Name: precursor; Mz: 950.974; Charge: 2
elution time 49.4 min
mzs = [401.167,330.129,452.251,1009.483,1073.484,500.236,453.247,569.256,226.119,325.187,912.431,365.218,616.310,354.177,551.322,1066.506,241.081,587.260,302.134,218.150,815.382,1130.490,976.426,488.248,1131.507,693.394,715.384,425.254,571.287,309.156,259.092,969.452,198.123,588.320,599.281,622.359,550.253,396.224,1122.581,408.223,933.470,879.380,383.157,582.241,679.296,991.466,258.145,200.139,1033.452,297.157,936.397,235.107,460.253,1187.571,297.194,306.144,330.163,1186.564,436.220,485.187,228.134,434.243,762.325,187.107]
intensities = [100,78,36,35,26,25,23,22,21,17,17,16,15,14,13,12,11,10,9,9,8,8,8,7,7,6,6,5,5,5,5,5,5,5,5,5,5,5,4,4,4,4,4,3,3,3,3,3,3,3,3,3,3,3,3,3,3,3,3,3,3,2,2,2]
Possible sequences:
#1 (+57.02)-APQVYVLPPPEEEM(+15.99)TK, 70%
Explained peaks:
879.380 y7
976.426 y8
1073.484 y9
1186.564 y10
226.119 b2
354.177 b3
453.247 b4
616.310 b5
715.384 b6
815.382 y7-CH4SO
912.431 y8-CH4SO
1009.483 y9-CH4SO
436.220 b4-NH3
599.281 b5-NH3
198.123 a2
425.254 a4
1187.571 y10 13C

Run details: The digestion used trypsin. The peptide ions were fragmented by HCD; the mass spectrometer was Q Exactive.